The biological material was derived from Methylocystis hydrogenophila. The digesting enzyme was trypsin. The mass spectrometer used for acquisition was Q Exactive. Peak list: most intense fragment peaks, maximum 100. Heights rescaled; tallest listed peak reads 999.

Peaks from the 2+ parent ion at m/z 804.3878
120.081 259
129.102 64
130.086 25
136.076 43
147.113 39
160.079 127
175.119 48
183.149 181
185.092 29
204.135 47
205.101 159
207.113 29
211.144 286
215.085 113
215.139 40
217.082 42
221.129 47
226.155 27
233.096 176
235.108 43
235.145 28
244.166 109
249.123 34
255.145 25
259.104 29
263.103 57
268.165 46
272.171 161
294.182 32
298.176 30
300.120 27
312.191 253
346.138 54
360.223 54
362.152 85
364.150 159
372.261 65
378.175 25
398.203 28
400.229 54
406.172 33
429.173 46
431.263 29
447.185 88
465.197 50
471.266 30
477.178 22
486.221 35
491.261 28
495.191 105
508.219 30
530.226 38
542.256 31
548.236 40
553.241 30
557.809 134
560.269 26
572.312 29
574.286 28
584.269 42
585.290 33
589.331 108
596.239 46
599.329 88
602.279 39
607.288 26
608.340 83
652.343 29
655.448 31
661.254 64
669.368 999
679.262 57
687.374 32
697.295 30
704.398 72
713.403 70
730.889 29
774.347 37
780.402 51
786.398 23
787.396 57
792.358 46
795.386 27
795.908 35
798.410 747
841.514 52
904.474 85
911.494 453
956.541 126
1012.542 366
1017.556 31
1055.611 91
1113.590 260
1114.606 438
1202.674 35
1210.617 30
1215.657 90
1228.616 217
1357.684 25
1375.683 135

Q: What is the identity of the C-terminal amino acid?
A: R, that is, arginine.

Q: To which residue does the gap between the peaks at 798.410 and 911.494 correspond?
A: That is a gap of 113.084, so it matches leucine or isoleucine (L/I) (residue mass 113.084).

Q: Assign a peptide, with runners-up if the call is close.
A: MTFDTTIEPTAQPR (99%)

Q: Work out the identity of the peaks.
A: 120.08 [immonium F] | 175.12 [y1] | 205.10 [a2] | 215.09 [b2-H2O] | 215.14 [internal TI] | 217.08 [internal DT] | 221.13 [internal TF-CO] | 233.10 [b2] | 235.11 [internal FD-CO] | 249.12 [internal TF] | 255.15 [y2-NH3] | 263.10 [internal FD] | 272.17 [y2] | 346.14 [internal TFD-H2O] | 362.15 [b3-H2O] | 364.15 [internal TFD] | 398.20 [internal PTAQ] | 400.23 [y3] | 465.20 [internal TFDT] | 471.27 [y4] | 477.18 [b4-H2O] | 495.19 [b4] | 572.31 [y5] | 596.24 [b5] | 652.34 [y6-NH3] | 669.37 [y6] | 780.40 [y7-H2O] | 792.36 [b7-H2O] | 795.39 [parent-H2O++] | 798.41 [y7] | 911.49 [y8] | 1012.54 [y9] | 1113.59 [y10] | 1210.62 [y11-H2O] | 1228.62 [y11] | 1357.68 [y12-H2O] | 1375.68 [y12]

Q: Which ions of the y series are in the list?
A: y1, y2, y3, y4, y5, y6, y7, y8, y9, y10, y11 and y12.